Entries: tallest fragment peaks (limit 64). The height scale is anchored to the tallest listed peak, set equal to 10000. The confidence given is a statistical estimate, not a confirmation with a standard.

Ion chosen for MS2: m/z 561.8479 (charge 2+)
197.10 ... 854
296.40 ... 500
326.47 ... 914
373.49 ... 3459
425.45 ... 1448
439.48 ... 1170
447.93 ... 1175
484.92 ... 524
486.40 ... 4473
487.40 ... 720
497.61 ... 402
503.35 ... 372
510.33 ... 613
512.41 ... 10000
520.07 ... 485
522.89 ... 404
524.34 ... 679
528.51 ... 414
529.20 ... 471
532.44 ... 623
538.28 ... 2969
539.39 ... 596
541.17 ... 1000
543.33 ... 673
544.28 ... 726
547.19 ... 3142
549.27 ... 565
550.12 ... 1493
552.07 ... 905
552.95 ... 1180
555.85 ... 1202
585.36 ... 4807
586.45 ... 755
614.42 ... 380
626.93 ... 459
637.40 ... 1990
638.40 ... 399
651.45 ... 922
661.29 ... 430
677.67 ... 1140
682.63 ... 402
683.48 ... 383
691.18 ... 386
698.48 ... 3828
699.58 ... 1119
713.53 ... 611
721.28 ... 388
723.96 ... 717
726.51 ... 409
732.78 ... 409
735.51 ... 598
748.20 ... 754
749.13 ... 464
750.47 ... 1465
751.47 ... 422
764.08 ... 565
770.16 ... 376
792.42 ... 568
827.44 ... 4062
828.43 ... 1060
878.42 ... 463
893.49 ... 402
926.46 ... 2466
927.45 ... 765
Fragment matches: 486.40 is y4, 585.36 is y5 +V, 698.48 is y6 +L, 827.44 is y7 +E, 926.46 is y8 +V, 512.41 is y9++ +P, 197.10 is b2 +VP, 538.28 is b5 +VEL, 637.40 is b6 +V, 750.47 is b7 +L, 510.33 is a5, 552.95 is precursor-H2O++, 487.40 is y4 isotope, 539.39 is b5 isotope, 586.45 is y5 isotope, 638.40 is b6 isotope, 699.58 is y6 isotope, 751.47 is b7 isotope, 828.43 is y7 isotope, 927.45 is y8 isotope
ID: VPVELVLPTR
P(correct): 99%
Modifications: none | Formula: C52H91N13O14 | Theoretical neutral mass: 1121.6808 Da | Matched intensity: 57% | Backbone bonds with an ion: 7 of 9 | Source protein: RCC1-like domain-containing protein (BEMITA_LOCUS8059, A0A9P0G296) | Residues: 183-192

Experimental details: Organism(s): Bemisia tabaci. Experimental condition: material: whole adult insects; medium: cotton seedlings. Digestion protease: trypsin. Instrument | LTQ Orbitrap Velos. Expect fragment mass errors of up to 0.5 m/z.